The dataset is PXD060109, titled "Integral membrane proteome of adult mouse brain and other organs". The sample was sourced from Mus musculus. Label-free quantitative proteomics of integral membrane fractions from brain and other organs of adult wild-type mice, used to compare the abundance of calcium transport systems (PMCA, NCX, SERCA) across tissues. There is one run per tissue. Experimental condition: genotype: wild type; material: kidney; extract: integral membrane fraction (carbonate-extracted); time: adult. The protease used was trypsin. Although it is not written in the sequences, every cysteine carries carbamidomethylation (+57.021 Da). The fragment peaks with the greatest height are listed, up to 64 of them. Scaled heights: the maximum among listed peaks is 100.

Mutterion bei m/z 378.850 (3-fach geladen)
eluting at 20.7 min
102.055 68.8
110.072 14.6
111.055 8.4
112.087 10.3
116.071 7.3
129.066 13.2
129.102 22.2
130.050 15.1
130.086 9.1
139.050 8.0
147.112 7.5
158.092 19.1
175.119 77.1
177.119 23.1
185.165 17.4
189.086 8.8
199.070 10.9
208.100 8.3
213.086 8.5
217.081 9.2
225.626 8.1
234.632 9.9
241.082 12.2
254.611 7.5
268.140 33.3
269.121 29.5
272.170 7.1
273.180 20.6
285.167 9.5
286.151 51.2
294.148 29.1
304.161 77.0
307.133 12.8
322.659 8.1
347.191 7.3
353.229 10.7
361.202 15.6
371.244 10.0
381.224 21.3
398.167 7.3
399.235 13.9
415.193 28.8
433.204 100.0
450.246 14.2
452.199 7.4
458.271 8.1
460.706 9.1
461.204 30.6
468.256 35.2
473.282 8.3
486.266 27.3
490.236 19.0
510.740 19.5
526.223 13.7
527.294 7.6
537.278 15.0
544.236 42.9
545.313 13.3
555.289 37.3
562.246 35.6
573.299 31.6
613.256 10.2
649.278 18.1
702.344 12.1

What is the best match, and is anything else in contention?
#1 ERISSEEER (0.99)

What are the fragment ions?
433.204 [y(3)], 175.119 [y(1)], 304.161 [y(2)], 102.055 [a(1)], 286.151 [b(2)], 544.236 [y(4)-H2O], 555.289 [b(5)-H2O], 562.246 [y(4)], 468.256 [b(4)-H2O], 268.140 [b(2)-H2O], 573.299 [b(5)], 269.121 [b(2)-NH3], 415.193 [y(3)-H2O], 486.266 [b(4)], 381.224 [b(3)-H2O], 158.092 [y(1)-NH3], 649.278 [y(5)], 399.235 [b(3)], 702.344 [b(6)], 199.070 [int SE-H2O], 112.087 [imm(R-NH3)], 371.244 [a(3)], 234.632 [b(4)-H2O²⁺], 217.081 [int SE], 189.086 [int SE-CO], 208.100 [y(3)-H2O²⁺], 458.271 [a(4)]

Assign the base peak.
mz=433.204; ion=y(3); description=the last 3 residues (EER), charge 1+